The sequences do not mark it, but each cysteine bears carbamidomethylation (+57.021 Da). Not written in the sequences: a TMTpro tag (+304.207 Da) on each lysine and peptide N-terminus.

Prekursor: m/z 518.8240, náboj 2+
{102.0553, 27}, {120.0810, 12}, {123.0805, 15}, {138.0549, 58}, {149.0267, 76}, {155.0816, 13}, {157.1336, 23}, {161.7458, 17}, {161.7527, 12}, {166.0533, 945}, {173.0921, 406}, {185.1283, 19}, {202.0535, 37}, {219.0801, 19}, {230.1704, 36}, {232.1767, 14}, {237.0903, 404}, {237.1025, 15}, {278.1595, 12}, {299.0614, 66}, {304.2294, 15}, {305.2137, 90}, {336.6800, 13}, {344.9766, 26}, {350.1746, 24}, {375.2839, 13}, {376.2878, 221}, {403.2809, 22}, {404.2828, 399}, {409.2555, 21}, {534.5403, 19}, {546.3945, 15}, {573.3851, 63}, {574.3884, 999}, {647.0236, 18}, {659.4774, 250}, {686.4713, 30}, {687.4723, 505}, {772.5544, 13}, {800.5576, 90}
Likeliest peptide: VLGILAM(+15.99)
Estimated probability: 0.98
Runners-up: n/a
Modified residues: oxidation on M7; Chemical formula: C41[13C]7H86N8[15N]2O12S; Monoisotopic mass: 1035.6323 Da; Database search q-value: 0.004; Species: Homo sapiens; Termini: one end was not made by the enzyme; Residues the ladder does not order: L2-G3
Peak identities: b3 = 574.3884; y1 = 166.0533; b4 = 687.4723; y2-CH4SO = 173.0921; y2 = 237.0903; b1 = 404.2828; a4 = 659.4774; a1 = 376.2878; b5 = 800.5576; intact tag = 305.2137; y1-CH4SO = 102.0553; y3 = 350.1746; LA-CO internal = 157.1336; LA internal = 185.1283; y2-H2O = 219.0801; a3 = 546.3945

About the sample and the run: Sample species: Homo sapiens. The sample: strain: PC3; fraction: 18. Proteins were digested with trypsin. Instrument: Q Exactive (fragmentation by HCD).